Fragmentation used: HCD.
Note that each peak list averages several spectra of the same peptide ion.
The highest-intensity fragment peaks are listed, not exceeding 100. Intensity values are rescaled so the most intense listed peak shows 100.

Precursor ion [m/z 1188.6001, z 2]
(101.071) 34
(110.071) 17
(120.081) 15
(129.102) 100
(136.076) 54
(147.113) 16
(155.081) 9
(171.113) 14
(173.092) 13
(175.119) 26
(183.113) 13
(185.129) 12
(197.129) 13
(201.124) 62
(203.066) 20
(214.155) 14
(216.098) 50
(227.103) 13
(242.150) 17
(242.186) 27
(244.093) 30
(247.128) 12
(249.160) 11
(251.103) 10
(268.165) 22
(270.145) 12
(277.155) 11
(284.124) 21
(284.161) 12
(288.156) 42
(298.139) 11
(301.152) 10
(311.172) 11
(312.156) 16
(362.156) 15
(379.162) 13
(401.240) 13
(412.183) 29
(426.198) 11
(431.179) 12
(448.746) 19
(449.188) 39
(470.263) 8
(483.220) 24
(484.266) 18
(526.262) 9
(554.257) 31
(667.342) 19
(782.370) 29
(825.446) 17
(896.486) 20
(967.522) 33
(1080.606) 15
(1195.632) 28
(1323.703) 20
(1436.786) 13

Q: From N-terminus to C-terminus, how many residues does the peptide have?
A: Residue count: 22.

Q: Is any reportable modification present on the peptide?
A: Yes, as follows: deamidation on N20.

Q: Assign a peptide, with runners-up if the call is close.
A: ATLKPEGQAALDQLYSQLSN(deam)LD (99%)

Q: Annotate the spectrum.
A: 101.07 [imm(Q)] | 136.08 [imm(Y)] | 155.08 [b2-H2O] | 173.09 [b2] | 247.13 [y2] | 268.17 [b3-H2O] | 284.12 [PEG internal] | 362.16 [y3] | 379.16 [YSQ internal] | 412.18 [PEGQ internal] | 431.18 [y4-H2O] | 449.19 [y4] | 470.26 [LDQL internal] | 483.22 [PEGQA internal] | 554.26 [PEGQAA internal] | 825.45 [b8] | 896.49 [b9] | 967.52 [b10] | 1080.61 [b11] | 1195.63 [b12] | 1323.70 [b13] | 1436.79 [b14]

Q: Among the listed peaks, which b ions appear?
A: b2, b8, b9, b10, b11, b12, b13 and b14.

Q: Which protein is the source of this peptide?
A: Outer membrane protein A (ompA, P0A910), residues 228 to 249.